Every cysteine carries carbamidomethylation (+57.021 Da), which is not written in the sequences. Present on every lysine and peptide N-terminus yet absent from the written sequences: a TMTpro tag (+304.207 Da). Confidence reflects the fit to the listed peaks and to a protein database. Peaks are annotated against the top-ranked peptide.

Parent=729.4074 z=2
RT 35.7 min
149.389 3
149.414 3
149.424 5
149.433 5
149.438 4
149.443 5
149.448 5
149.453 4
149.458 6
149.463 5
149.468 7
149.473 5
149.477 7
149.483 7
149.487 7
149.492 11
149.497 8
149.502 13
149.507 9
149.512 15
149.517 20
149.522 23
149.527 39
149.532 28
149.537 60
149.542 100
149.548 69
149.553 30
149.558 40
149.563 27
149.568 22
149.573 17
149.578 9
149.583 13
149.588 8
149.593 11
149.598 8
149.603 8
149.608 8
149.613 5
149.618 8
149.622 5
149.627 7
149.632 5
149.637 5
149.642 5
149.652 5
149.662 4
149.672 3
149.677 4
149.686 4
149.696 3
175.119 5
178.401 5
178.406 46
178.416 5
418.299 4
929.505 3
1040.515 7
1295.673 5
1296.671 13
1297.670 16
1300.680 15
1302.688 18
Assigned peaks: 1040.515: y10, 175.119: y1, 418.299: b1, 929.505: b6
Best match: LAYGYGPGSLR (fairly high)
Calculated mass: 1456.7999 Da
Precursor mass error: +0.2 ppm
Intensity explained: 2%
Bond coverage: 3 of 10
From protein: Molybdenum cofactor sulfurase (MOCOS, Q96EN8)
Residues: 26-36
Organism: Homo sapiens
Precursor neutral mass: 1456.800 Da
Order not fixed by the main ion series: A2-G6, P7-L10

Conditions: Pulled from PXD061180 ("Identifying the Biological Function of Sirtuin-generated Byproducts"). The sample is from Homo sapiens. Recorded for this sample: strain: HCT116; material: cell lysate; extract: soluble fraction after 48-58 °C heat gradient; multiplexed treatments: water control, O-acetyl-ADP-ribose, ADP-ribose, nicotinamide, NAD, AMP (1 mM each). For digestion, trypsin was used. The instrument in this experiment was Orbitrap Fusion Lumos; ions were fragmented by HCD.